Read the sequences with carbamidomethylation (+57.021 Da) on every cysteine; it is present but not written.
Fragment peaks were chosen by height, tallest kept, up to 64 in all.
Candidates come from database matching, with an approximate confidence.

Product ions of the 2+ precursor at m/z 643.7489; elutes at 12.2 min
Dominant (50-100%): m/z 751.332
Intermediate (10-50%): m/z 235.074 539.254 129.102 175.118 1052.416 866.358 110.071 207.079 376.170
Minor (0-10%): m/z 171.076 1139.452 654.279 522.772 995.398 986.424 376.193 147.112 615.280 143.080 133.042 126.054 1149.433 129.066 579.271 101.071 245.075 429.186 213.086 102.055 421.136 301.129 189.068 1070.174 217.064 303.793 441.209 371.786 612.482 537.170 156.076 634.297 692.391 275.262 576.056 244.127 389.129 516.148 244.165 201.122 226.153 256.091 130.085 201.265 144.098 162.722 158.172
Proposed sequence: M[Oxidation]SGEDPDYSNR
Assignment confidence: confident
Modifications: oxidation on M1 | Molecular formula: C50H75N15O23S | Calculated monoisotopic mass: 1285.4881 Da | Cleavages seen: 9 of 10 | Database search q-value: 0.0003 | From protein: Catalase (LOC116300772, A0A6P8IFP3) | Residues whose order the peaks leave open: S9-N10
Interpreted peaks:
imm. E 102.055
b2-CH4SO+ 171.076
y1+ 175.118
a2+ 207.079
internal DP 213.086
b2-H2O+ 217.064
b2+ 235.074
internal ED 245.075
y6++ 376.170
y3+ 376.193
internal SGED 389.129
b4+ 421.136
y4+ 539.254
y5+ 654.279
y6+ 751.332
y7+ 866.358
y8+ 995.398
y9+ 1052.416
y10+ 1139.452

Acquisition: The sample was obtained from Actinia fragacea. The proteins had been digested by trypsin. Mass spectrometer: Q Exactive HF.